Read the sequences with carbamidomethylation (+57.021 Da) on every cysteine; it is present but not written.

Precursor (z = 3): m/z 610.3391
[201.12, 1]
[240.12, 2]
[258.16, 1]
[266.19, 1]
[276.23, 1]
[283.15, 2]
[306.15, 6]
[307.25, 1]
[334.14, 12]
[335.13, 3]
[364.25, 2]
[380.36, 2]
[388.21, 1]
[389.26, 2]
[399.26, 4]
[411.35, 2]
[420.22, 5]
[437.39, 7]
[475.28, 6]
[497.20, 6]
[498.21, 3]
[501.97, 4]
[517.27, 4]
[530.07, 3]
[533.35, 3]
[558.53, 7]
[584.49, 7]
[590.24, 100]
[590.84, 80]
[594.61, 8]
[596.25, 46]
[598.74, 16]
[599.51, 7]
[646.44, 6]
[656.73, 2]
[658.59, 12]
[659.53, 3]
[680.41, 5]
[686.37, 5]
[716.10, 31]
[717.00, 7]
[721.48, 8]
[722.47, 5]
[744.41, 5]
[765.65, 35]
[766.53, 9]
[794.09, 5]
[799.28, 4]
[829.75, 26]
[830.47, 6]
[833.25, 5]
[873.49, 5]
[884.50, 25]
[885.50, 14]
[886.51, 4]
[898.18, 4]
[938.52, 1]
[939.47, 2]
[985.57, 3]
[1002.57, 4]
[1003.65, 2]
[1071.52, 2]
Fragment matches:
| m/z | ion |
|---|---|
| 389.26 | y3 |
| 517.27 | y4 |
| 646.44 | y5 |
| 873.49 | y7 |
| 437.39 | y7^2+ |
| 1002.57 | y8 |
| 501.97 | y8^2+ |
| 558.53 | y9^2+ |
| 658.59 | y11^2+ |
| 716.10 | y12^2+ |
| 765.65 | y13^2+ |
| 829.75 | y14^2+ |
| 399.26 | b3 |
| 283.15 | b2-NH3 |
| 497.20 | b4-NH3 |
| 498.21 | b4-NH3 M+1 |
| 1003.65 | y8 M+1 |
Hits:
1. [Carbamyl]-QKVDSLLENLEKIEK - possible
2. QK[Carbamyl]VDSLLENLEKIEK - unlikely
Observed mass: 1827.995 Da

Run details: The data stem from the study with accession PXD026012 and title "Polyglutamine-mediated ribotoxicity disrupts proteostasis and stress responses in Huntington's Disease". Species in the dataset: Homo sapiens and Mus musculus. Recorded for this sample: method: CID, ion trap MS/MS peak list (MaxQuant). Enzyme used for proteolysis: trypsin. Low-resolution MS/MS; allow 0.5 m/z on fragment masses.